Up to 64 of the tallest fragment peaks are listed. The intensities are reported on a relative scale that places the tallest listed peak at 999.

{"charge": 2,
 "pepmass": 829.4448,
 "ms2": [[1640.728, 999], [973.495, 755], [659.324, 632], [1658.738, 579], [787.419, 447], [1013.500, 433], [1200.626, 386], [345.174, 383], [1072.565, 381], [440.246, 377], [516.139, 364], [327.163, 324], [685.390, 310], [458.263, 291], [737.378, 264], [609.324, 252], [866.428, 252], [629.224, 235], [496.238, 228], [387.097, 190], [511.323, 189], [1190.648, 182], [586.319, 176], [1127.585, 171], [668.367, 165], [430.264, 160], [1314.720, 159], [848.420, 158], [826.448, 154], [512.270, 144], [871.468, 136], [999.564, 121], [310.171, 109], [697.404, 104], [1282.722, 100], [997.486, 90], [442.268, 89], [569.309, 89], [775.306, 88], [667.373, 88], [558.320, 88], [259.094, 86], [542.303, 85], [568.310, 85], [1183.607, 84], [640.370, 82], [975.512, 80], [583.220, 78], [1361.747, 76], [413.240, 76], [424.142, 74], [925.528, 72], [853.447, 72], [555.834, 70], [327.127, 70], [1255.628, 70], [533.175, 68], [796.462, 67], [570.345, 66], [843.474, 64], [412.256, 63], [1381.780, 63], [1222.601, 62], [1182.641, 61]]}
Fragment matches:
- y6, 659.324
- y7 +K, 787.419
- y8 +W, 973.495
- y9 +V, 1072.565
- y10 +Q, 1200.626
- b4, 345.174
- b5 +I, 458.263
- b6 +Q, 586.319
- b7 +V, 685.390
- b8 +W, 871.468
- b9 +K, 999.564
- b12 +PSV, 1282.722
- b13 +V, 1381.780
- y2-H2O, 259.094
- y10-NH3, 1183.607
- b4-H2O, 327.163
- b5-H2O, 440.246
- b6-H2O, 568.310
- b7-H2O, 667.373
- b7-NH3, 668.367
- b8-H2O, 853.447
- a5, 430.264
- a6, 558.320
- a8, 843.474
- int(KPSV), 412.256
- int(VTIQ), 442.268
- int(PSVVE), 512.270
Likeliest peptide: SGVTIQVWKPSVVEE
Est. probability: 99%
Molecular formula: C75H120N18O24 | Precursor mass error: +1.7 ppm | Intensity explained: 48% | Protein: Synaptopodin-2 (SYNPO2, Q9UMS6) | Position in protein: 1079-1093 | Measured neutral mass: 1656.875 Da | Stretches of unproven order: S1-T4, P10-V12

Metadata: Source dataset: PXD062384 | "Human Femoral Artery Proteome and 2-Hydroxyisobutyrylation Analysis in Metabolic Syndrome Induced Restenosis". Species of origin: Homo sapiens. Proteolysis was carried out with trypsin. Instrument used: timsTOF Pro. Where isotope peaks gave a fragment's charge, it was converted to its singly charged m/z.